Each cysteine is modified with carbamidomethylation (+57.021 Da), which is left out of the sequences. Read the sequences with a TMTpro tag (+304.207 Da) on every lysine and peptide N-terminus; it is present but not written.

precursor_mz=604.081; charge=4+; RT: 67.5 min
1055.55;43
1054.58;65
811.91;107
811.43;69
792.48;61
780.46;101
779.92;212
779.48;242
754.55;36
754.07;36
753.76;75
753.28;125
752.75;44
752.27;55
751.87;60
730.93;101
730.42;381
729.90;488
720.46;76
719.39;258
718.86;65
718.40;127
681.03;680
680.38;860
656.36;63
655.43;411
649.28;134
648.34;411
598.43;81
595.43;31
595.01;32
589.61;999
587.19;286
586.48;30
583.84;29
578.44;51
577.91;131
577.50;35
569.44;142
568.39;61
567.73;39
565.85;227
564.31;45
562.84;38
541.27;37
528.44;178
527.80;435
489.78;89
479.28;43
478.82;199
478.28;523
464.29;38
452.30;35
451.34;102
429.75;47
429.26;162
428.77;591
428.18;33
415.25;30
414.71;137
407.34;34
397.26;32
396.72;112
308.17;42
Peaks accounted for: y1 +K = 451.34, y2 +F = 598.43, y3 +G = 655.43, y4 +H = 792.48, y4²⁺ = 396.72, y5²⁺ +W = 489.78, y9²⁺ = 680.38, y10²⁺ +V = 729.90, y11²⁺ +V = 779.48, y12³⁺ +H = 565.85, y13³⁺ +A = 589.61, b4 = 648.34, b5 +A = 719.39, b6²⁺ +H = 428.77, b7²⁺ +V = 478.28, b8 +V = 1054.58, b8²⁺ = 527.80, b12²⁺ = 718.40, b13²⁺ +W = 811.91, b14³⁺ +H = 587.19, y1 isotope = 452.30, b4 isotope = 649.28, y3 isotope = 656.36, b5 isotope = 720.46, b8 isotope = 1055.55
Proposed sequence: NGGDAHVVPQGVWHGFK
Match confidence: confident, 99%
Modifications: only the fixed ones
Monoisotopic mass: 2412.2948 Da
Backbone bonds with an ion: 10 of 16
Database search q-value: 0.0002
Taxon: Streptomyces formicae
Neutral mass: 2412.295 Da

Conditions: The sample was taken from Streptomyces formicae. The sample: material: whole-cell biomass; medium: SFM agar; time: 5 days growth. The protein sample was treated with trypsin for digestion. Instrument and fragmentation method: Orbitrap Eclipse, CID. Fragment tolerance: 0.5 m/z.